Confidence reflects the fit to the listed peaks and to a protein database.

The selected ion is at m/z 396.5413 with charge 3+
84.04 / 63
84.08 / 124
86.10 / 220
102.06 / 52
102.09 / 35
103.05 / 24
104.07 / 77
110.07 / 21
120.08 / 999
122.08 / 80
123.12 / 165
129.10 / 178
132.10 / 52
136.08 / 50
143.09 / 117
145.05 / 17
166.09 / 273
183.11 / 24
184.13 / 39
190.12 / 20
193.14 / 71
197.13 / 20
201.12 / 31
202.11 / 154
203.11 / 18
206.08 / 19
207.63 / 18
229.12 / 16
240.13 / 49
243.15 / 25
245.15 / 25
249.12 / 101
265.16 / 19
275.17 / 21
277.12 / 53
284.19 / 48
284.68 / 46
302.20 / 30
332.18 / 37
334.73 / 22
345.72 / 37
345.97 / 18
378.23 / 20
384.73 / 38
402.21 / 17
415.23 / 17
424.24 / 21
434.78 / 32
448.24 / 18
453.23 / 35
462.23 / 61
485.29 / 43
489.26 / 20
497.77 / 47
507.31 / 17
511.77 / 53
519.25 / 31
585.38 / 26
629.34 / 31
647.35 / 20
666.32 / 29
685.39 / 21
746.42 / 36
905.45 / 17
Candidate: FEKNFKEVF [99%]
Modifications: none | Formula: C58H82N12O15 | Calculated monoisotopic mass: 1186.6023 Da | Precursor error: -0.2 ppm | Explained intensity: 47% | Backbone bonds with an ion: 5 of 8 | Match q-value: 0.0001 | Protein match: Nuclear body protein SP140 (SP140, Q13342) | Position in protein: 850-858 | Neutral mass: 1186.602 Da
Annotated peaks:
84.04 / 63 = Imm-E-H2O
84.08 / 124 = Imm-K-NH3
86.10 / 220 = ?
102.06 / 52 = Imm-E
102.09 / 35 = ?
103.05 / 24 = ?
104.07 / 77 = ?
110.07 / 21 = ?
120.08 / 999 = Imm-F
122.08 / 80 = ?
123.12 / 165 = ?
129.10 / 178 = ?
132.10 / 52 = ?
136.08 / 50 = ?
143.09 / 117 = ?
145.05 / 17 = ?
166.09 / 273 = y1
183.11 / 24 = ?
184.13 / 39 = ?
190.12 / 20 = ?
193.14 / 71 = ?
197.13 / 20 = ?
201.12 / 31 = internal EV-CO
202.11 / 154 = ?
203.11 / 18 = ?
206.08 / 19 = ?
207.63 / 18 = ?
229.12 / 16 = internal EV
240.13 / 49 = ?
243.15 / 25 = ?
245.15 / 25 = ?
249.12 / 101 = a2
265.16 / 19 = y2
275.17 / 21 = ?
277.12 / 53 = b2
284.19 / 48 = ?
284.68 / 46 = ?
302.20 / 30 = ?
332.18 / 37 = ?
334.73 / 22 = ?
345.72 / 37 = ?
345.97 / 18 = ?
378.23 / 20 = ?
384.73 / 38 = ?
402.21 / 17 = ?
415.23 / 17 = ?
424.24 / 21 = ?
434.78 / 32 = ?
448.24 / 18 = ?
453.23 / 35 = b7-H2O(2+)
462.23 / 61 = b7(2+)
485.29 / 43 = ?
489.26 / 20 = ?
497.77 / 47 = ?
507.31 / 17 = ?
511.77 / 53 = b8(2+)
519.25 / 31 = b4
585.38 / 26 = ?
629.34 / 31 = ?
647.35 / 20 = ?
666.32 / 29 = b5
685.39 / 21 = ?
746.42 / 36 = ?
905.45 / 17 = b7-H2O

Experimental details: The biological material was derived from Homo sapiens. The sample: strain: HMy2.C1R transfected with HLA-B*40:02; material: B lymphoblastoid cells; extract: HLA class I-bound peptides (W6/32 immunoaffinity, acid elution). There was no protease digestion in this experiment. How were the spectra acquired? On Q Exactive, using HCD.